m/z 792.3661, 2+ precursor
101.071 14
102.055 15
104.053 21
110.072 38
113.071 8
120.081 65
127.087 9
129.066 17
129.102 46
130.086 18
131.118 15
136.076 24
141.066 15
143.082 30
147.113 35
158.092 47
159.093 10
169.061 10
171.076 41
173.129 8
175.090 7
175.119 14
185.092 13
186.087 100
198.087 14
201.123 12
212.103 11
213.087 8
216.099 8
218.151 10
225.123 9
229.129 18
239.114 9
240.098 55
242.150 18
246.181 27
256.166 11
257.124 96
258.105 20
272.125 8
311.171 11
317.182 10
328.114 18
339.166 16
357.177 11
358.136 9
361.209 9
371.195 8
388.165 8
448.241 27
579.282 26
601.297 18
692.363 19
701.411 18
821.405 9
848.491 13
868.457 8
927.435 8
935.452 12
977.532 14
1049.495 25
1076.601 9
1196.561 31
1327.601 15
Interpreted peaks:
m/z 147.113: y(1) +K
m/z 246.181: y(2) +V
m/z 361.209: y(3) +D
m/z 448.241: y(4) +S
m/z 579.282: y(5) +M
m/z 692.363: y(6) +L
m/z 821.405: y(7) +E
m/z 935.452: y(8) +N
m/z 1049.495: y(9) +N
m/z 1196.561: y(10) +F
m/z 1327.601: y(11) +M
m/z 186.087: b(2) +NA
m/z 257.124: b(3) +A
m/z 388.165: b(4) +M
m/z 129.102: y(1)-H2O
m/z 130.086: y(1)-NH3
m/z 169.061: b(2)-NH3
m/z 239.114: b(3)-H2O
m/z 240.098: b(3)-NH3
m/z 158.092: a(2)
m/z 229.129: a(3)
m/z 143.082: int(AA)
m/z 339.166: int(NEL-H2O)
m/z 357.177: int(NEL)
m/z 358.136: int(NNE)
m/z 102.055: imm. E
m/z 104.053: imm. M
m/z 120.081: imm. F
What it could be:
  NAAMFNNELMSDVK (high)
Modifications: none
Formula: C66H106N18O23S2
Theoretical neutral mass: 1582.7120 Da
Precursor error: +3.6 ppm
Explained intensity: 62%
Protein's organism: Drosophila melanogaster
Measured neutral mass: 1582.718 Da
Order not fixed by the main ion series: N1-A2

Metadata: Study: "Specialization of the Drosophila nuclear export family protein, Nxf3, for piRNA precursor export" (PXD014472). The sample was obtained from Drosophila melanogaster. Conditions of this sample: strain: w1118; material: ovary; genotype: wild type (control); time: 3-5 days old; treatment: Nxf3 immunoprecipitation; extract: anti-Nxf3 immunoprecipitate, on-bead trypsin digest. The enzyme used for digestion was trypsin. Fragmentation by HCD; spectra measured on Q Exactive HF.